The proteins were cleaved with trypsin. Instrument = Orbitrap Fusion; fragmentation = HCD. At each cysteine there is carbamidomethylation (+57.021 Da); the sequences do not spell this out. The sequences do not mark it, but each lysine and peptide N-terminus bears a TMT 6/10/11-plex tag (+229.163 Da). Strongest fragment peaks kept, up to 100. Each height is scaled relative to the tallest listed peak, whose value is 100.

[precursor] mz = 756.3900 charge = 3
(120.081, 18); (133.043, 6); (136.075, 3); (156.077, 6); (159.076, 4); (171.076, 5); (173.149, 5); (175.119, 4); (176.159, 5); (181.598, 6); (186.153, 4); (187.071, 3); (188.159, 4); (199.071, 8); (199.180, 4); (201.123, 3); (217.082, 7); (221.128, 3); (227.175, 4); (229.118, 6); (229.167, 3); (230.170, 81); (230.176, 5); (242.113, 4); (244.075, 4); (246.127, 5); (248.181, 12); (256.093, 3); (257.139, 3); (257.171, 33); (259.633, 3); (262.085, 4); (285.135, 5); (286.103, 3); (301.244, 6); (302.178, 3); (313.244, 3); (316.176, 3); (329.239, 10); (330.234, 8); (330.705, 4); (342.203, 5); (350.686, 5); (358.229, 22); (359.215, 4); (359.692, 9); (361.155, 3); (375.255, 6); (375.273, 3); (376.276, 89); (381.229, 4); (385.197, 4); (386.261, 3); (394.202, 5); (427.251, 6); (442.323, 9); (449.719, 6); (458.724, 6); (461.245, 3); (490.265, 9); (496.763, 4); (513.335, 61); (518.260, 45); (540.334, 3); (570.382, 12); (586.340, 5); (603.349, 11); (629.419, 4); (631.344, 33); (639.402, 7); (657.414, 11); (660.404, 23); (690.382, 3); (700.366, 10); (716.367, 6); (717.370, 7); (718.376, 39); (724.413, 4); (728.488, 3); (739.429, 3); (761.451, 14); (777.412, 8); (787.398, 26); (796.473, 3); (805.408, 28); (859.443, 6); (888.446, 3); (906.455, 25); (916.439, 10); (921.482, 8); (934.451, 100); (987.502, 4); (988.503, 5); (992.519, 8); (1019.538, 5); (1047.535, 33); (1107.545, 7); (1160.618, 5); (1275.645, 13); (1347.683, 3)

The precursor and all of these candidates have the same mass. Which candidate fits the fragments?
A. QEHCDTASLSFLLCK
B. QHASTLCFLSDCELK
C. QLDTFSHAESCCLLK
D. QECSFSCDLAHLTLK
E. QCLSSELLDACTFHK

E
Compare the matched b and y ions: 2 for A, 2 for B, 5 for C, 2 for D and 21 for E.

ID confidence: 0.99
Fragment ions:
mz,ion
934.451,b(6)
376.276,y(1)
230.170,whole tag
513.335,y(2)
518.260,b(2)
718.376,b(4)
1047.535,b(7)
257.171,y(2)²⁺
631.344,b(3)
805.408,b(5)
787.398,b(5)-H2O
906.455,a(6)
660.404,y(3)
358.229,b(1)
120.081,immonium F
761.451,y(4)
1275.645,b(9)
603.349,a(3)
916.439,b(6)-H2O
700.366,b(4)-H2O
490.265,a(2)
921.482,y(5)
330.234,a(1)
992.519,y(6)
777.412,a(5)
199.071,SE-H2O internal
1107.545,y(7)
217.082,SE internal
133.043,immonium C(cam)
229.118,LD internal
1160.618,b(8)
1019.538,a(7)
285.135,FH internal
342.203,LLD internal
227.175,LL internal
330.705,y(3)²⁺
381.229,y(4)²⁺
199.180,LL-CO internal
496.763,y(6)²⁺
159.076,DA-CO internal
244.075,CT-H2O internal
262.085,CT internal
201.123,LS internal
690.382,a(4)
257.139,FH-CO internal
361.155,CLS internal
461.245,y(5)²⁺
187.071,DA internal